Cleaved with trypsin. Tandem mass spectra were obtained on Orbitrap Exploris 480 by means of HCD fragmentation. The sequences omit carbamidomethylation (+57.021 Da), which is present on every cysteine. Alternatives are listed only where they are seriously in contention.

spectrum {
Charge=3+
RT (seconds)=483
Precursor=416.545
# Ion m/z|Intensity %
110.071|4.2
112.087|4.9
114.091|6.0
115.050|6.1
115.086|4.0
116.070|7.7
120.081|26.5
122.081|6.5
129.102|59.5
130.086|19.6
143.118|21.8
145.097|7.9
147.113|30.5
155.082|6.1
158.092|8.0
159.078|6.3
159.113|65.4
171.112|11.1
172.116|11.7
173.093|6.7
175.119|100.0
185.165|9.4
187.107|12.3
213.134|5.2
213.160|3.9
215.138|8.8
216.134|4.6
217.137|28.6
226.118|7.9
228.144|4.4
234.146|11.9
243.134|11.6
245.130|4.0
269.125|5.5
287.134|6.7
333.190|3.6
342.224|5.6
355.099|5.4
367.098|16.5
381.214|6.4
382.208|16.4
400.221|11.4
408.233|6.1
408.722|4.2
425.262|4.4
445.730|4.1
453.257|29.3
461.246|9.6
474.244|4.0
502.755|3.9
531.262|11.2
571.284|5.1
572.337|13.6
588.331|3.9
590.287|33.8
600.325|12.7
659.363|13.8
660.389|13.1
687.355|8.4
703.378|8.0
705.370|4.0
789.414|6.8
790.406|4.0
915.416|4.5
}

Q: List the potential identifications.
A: SVGGGTEERVEK 0.99

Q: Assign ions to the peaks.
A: 112.087 immonium R-NH3 | 129.102 y_1-H2O | 130.086 y_1-NH3 | 147.113 y_1 | 159.113 a_2 | 187.107 b_2 | 216.134 a_3 | 226.118 b_3-H2O | 445.730 y_7(2+) | 474.244 y_8(2+) | 502.755 y_9(2+) | 531.262 y_10(2+) | 789.414 y_6

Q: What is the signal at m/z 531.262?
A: The identity of the m/z 531.262 peak is y_10(2+): the last 10 residues (GGGTEERVEK), charge 2+.

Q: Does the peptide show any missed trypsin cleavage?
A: The chain stayed uncut after R9, which makes 1.